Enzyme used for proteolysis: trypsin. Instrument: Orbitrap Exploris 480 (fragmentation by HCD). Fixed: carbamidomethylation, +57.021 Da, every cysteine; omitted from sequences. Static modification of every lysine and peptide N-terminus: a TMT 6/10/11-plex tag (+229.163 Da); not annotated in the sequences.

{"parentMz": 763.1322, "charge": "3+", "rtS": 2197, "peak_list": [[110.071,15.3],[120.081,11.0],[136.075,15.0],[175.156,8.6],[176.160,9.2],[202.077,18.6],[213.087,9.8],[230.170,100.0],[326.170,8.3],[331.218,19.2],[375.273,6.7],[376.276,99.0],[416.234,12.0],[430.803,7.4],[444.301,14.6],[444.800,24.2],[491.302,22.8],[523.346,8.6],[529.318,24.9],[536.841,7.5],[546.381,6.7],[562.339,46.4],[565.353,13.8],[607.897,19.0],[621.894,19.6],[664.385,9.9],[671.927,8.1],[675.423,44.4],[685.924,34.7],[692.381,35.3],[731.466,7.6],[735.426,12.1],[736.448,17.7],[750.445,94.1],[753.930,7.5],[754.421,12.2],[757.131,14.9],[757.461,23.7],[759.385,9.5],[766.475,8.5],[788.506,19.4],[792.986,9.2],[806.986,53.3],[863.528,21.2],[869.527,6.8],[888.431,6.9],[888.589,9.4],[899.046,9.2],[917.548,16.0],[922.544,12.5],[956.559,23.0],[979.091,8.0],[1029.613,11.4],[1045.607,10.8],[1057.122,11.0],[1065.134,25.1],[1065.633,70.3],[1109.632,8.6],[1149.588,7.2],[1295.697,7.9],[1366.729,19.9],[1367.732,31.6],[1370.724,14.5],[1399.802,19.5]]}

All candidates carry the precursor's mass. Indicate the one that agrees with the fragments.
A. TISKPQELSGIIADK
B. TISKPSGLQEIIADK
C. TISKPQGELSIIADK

Choice B (TISKPSGLQEIIADK).

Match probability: 0.99
Fragment matches: {"230.17": "tag ion", "331.22": "b1", "376.28": "y1", "444.30": "b2", "444.80": "b4++", "491.30": "y2", "536.84": "b6++", "562.34": "y3", "565.35": "b7++", "621.89": "b8++", "675.42": "y4", "685.92": "b9++", "750.45": "b10++", "757.13": "precursor-H2O+++", "757.46": "precursor-NH3+++", "788.51": "y5", "806.99": "b11++", "863.53": "b12++", "888.59": "b4", "899.05": "b13++", "917.55": "y6", "922.54": "y13++", "956.56": "b14++", "979.09": "y14++", "1045.61": "y7", "1399.80": "y11"}